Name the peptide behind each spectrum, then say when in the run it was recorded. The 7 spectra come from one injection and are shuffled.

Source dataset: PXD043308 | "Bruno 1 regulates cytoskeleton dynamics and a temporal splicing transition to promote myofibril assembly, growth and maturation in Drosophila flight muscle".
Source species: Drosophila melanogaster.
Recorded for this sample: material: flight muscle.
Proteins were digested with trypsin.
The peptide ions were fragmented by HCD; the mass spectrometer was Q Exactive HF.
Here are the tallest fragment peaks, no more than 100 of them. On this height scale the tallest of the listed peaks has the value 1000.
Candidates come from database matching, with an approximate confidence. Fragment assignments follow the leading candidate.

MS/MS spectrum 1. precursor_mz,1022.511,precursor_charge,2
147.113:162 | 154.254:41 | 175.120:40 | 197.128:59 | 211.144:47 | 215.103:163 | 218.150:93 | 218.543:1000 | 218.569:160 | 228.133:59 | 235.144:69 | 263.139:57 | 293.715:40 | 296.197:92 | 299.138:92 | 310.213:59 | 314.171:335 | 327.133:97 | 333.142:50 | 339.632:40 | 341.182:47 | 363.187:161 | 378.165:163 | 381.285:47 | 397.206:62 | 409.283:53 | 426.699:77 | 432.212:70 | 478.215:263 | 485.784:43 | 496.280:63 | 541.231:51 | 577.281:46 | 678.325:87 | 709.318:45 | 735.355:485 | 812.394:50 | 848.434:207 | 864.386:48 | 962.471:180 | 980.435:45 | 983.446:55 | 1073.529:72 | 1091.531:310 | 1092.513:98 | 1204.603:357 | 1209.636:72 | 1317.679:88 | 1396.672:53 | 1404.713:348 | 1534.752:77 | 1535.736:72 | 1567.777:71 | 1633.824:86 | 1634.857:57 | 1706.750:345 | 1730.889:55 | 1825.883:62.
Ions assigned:
- 735.36: y7+
- 1204.60: y11+
- 1404.71: y13+
- 314.17: b3+
- 1091.53: y10+
- 478.22: y4+
- 848.43: y8+
- 962.47: y9+
- 378.17: internal-DVY
- 215.10: b2+
- 147.11: y1+
- 363.19: y3+
- 327.13: internal-YY
- 299.14: internal-YY-CO
- 1317.68: y12+
- 678.33: y6+
- 1567.78: y14+
- 235.14: internal-VY-CO
- 228.13: internal-NI
- 263.14: internal-VY
- 541.23: internal-DVYY
- 577.28: y5+
- 709.32: b6-H2O+
Ranking:
1. VDVYYSLLENIGTVDTDK - 99%
Recorded at 74.9 min

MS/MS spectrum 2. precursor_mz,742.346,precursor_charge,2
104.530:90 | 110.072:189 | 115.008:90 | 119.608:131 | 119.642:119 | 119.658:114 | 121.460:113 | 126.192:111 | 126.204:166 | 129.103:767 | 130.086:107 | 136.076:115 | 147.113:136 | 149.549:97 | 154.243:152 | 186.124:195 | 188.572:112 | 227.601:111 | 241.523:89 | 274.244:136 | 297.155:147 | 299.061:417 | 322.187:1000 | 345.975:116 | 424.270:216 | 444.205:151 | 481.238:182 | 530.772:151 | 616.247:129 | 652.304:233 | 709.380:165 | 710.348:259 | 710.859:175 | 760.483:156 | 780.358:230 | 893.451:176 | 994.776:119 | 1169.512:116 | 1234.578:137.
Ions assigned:
- 322.19: y2+
- 710.35: p-CH4SO++
- 652.30: y5+
- 780.36: y6+
- 186.12: b2+
- 893.45: y7+
- 444.21: b4+
- 297.16: b3-H2O+
- 1169.51: y9+
Ranking:
1. GKEEM(+15.99)LQSQDFR - 99%
Recorded at 37.4 min

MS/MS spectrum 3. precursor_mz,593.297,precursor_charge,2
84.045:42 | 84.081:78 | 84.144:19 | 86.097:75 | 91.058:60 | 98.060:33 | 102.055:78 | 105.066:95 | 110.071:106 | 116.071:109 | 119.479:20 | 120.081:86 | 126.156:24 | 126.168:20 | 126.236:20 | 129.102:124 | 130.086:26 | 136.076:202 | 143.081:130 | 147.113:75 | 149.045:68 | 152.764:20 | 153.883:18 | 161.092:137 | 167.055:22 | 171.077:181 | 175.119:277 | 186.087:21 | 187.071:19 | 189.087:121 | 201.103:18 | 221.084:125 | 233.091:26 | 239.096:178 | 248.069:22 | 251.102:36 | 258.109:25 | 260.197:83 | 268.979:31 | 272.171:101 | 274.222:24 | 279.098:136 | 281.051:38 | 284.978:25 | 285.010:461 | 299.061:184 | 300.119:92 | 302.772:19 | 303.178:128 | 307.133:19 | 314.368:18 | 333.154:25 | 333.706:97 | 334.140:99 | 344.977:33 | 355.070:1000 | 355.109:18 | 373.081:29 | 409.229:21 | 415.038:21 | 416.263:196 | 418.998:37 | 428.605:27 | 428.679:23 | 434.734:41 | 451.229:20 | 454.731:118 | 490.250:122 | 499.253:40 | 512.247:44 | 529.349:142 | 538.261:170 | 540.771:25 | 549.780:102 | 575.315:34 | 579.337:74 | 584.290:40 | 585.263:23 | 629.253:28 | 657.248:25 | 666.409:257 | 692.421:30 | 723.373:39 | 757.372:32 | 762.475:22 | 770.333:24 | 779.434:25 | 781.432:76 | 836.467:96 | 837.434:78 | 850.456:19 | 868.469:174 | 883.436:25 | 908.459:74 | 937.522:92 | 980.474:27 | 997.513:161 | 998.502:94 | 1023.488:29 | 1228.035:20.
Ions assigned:
- 175.12: y1+
- 666.41: y5+
- 416.26: y3+
- 171.08: b2-H2O+
- 868.47: y7+
- 997.51: y8+
- 529.35: y4+
- 161.09: a2+
- 303.18: y2+
- 490.25: y8-H2O++
- 189.09: b2+
- 110.07: H immonium
- 549.78: y9++
- 333.71: y5++
- 300.12: b3-H2O+
- 102.06: E immonium
- 781.43: y6+
- 86.10: L/I immonium
- 84.05: E-H2O immonium
- 434.73: y7++
- 499.25: y8++
- 584.29: p-H2O++
- 629.25: a6+
- 980.47: y8-NH3+
- 540.77: y9-H2O++
- 657.25: b6+
- 770.33: b7+
- 850.46: y7-H2O+
Ranking:
1. STESDHLIQR - 99%
Recorded at 31.7 min

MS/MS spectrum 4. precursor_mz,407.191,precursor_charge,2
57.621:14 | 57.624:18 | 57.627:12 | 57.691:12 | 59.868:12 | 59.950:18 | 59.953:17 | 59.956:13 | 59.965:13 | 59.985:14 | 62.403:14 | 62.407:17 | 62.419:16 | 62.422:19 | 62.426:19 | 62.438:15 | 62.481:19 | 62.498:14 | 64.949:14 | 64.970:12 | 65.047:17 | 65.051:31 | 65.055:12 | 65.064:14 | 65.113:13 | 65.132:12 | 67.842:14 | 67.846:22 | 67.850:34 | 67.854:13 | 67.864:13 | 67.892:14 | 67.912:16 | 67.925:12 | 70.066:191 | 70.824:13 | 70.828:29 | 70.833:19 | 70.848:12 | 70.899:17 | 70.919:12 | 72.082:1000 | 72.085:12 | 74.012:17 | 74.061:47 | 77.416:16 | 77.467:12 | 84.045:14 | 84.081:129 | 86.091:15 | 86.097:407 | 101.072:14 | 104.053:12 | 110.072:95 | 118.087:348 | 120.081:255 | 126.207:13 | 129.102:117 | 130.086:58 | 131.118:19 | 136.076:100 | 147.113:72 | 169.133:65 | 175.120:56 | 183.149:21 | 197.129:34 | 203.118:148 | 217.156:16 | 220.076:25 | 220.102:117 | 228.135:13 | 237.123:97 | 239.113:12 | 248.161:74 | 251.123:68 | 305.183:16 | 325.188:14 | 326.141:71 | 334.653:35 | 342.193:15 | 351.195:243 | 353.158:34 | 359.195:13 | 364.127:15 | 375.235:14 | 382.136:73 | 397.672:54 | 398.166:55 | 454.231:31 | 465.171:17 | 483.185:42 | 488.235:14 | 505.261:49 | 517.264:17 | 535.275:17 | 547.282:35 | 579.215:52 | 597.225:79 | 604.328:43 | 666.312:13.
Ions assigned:
- 72.08: V immonium
- 118.09: y1+
- 110.07: H immonium
- 597.23: b5+
- 382.14: b3+
- 579.22: b5-H2O+
- 74.06: T immonium
- 483.19: b4+
- 353.16: internal-HTN
- 465.17: b4-H2O+
- 217.16: y2+
- 364.13: b3-H2O+
- 84.05: E-H2O immonium
Ranking:
1. DEHTNVV - 85%
Recorded at 26.8 min

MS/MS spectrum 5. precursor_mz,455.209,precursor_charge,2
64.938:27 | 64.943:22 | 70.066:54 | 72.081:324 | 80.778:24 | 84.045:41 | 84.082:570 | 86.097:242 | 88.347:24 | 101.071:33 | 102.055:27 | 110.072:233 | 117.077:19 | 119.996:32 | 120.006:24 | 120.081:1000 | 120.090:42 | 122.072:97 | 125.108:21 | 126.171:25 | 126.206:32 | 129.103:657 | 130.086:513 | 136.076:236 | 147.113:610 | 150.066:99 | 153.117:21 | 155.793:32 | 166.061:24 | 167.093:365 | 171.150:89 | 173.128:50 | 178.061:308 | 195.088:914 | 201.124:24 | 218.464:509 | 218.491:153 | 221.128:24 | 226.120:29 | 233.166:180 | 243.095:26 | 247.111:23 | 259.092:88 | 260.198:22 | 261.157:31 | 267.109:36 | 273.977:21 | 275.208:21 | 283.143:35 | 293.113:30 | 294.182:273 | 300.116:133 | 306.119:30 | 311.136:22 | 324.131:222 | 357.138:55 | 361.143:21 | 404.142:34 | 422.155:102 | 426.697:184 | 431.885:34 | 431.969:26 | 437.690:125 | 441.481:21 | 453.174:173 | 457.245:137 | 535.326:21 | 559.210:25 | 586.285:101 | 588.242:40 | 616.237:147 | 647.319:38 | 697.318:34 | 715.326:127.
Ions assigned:
- 120.08: F immonium
- 195.09: b2+
- 129.10: y1-H2O+
- 147.11: y1+
- 84.08: K-NH3 immonium
- 130.09: y1-NH3+
- 167.09: a2+
- 294.18: y2+
- 136.08: Y immonium
- 110.07: H immonium
- 324.13: b3+
- 426.70: y6++
- 453.17: b4+
- 616.24: b5+
- 457.25: y3+
- 715.33: y5+
- 422.16: internal-EEY
- 586.29: y4+
- 259.09: internal-EE
- 84.05: E-H2O immonium
- 588.24: a5+
- 267.11: internal-HE
- 697.32: y5-H2O+
- 306.12: b3-H2O+
- 293.11: internal-EY
- 102.06: E immonium
Ranking:
1. GHEEYFK - 99%
Recorded at 27.5 min

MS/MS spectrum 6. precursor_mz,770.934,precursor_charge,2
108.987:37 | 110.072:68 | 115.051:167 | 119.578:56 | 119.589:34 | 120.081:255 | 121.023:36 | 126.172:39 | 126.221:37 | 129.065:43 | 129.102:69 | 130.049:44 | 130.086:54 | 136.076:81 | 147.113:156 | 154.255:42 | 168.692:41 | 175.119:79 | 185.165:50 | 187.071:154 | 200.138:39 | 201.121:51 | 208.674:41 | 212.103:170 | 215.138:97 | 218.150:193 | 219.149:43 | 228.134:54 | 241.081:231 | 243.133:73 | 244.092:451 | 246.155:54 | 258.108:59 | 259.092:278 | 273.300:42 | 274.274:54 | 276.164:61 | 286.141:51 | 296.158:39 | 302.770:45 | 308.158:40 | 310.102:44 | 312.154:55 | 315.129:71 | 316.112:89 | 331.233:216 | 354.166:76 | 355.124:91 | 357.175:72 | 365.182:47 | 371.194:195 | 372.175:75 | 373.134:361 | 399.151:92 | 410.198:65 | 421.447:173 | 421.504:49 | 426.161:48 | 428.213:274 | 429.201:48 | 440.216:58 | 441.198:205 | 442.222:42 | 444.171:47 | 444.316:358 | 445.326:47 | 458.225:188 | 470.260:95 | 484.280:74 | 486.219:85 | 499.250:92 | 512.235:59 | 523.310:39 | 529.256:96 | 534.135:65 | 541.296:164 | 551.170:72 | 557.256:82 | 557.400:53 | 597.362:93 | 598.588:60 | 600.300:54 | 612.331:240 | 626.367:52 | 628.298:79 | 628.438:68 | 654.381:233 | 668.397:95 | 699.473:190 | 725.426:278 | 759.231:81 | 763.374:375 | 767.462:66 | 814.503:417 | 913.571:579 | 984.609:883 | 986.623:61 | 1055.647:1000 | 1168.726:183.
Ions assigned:
- 1055.65: y11+
- 984.61: y10+
- 913.57: y9+
- 244.09: b3+
- 814.50: y8+
- 373.13: b4+
- 444.32: y4+
- 259.09: internal-EE
- 241.08: internal-EE-H2O
- 331.23: y3+
- 371.19: internal-DAAI
- 218.15: y2+
- 699.47: y7+
- 458.23: a5+
- 1168.73: y12+
- 115.05: b2+
- 147.11: y1+
- 187.07: internal-GE
- 215.14: internal-EL-CO
- 355.12: b4-H2O+
- 316.11: internal-GEE
- 486.22: b5+
- 557.26: b6+
- 628.30: b7+
- 354.17: internal-EEL-H2O
- 372.18: internal-EEL
- 243.13: internal-EL
- 357.18: internal-AAVD
- 129.10: y1-H2O+
- 628.44: y6+
- 258.11: internal-DAA
- 600.30: a7+
- 130.09: y1-NH3+
- 557.40: y5+
- 201.12: y2-NH3+
- 286.14: internal-AVD
- 429.20: internal-GEEL
- 200.14: y2-H2O+
Ranking:
1. GGEELAAVDAAILLAK - 99%
Recorded at 72.2 min

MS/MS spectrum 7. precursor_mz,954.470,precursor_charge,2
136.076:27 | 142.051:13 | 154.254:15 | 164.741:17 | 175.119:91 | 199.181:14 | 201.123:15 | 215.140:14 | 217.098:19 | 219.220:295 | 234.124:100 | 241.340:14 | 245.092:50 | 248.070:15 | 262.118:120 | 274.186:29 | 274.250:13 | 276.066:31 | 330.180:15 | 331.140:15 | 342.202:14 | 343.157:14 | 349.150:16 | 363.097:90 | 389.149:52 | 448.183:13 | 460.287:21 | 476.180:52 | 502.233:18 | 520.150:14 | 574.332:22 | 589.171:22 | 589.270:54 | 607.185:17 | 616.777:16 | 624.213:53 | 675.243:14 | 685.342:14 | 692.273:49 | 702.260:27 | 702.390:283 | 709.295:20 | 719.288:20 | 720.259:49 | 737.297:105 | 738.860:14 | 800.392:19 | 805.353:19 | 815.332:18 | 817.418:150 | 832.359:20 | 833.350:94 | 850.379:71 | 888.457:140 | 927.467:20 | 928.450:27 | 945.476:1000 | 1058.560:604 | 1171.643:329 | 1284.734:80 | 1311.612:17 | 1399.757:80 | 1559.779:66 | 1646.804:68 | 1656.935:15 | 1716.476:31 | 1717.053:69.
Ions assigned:
- 945.48: y10+
- 1058.56: y11+
- 1171.64: y12+
- 702.39: y7+
- 817.42: y8+
- 888.46: y9+
- 262.12: b2+
- 737.30: b6+
- 234.12: a2+
- 833.35: b7-NH3+
- 175.12: y1+
- 363.10: internal-SC(+57.02)D
- 1284.73: y13+
- 1399.76: y14+
- 850.38: b7+
- 1646.80: y16+
- 1559.78: y15+
- 624.21: b5+
- 476.18: internal-SC(+57.02)DL
- 389.15: internal-C(+57.02)DL
- 245.09: b2-NH3+
- 720.26: b6-NH3+
- 276.07: internal-C(+57.02)D
- 274.19: y2+
- 928.45: y10-NH3+
- 574.33: y5+
- 460.29: y4+
- 719.29: b6-H2O+
- 832.36: b7-H2O+
- 927.47: y10-H2O+
- 709.30: a6+
- 800.39: y8-NH3+
- 502.23: internal-C(+57.02)DLL
- 607.19: b5-NH3+
- 349.15: b3+
- 248.07: internal-SC(+57.02)
- 331.14: b3-H2O+
- 342.20: internal-DLL
Ranking:
1. NFSC(+57.02)DLLIGADGANSVVR - 99%
Recorded at 64.1 min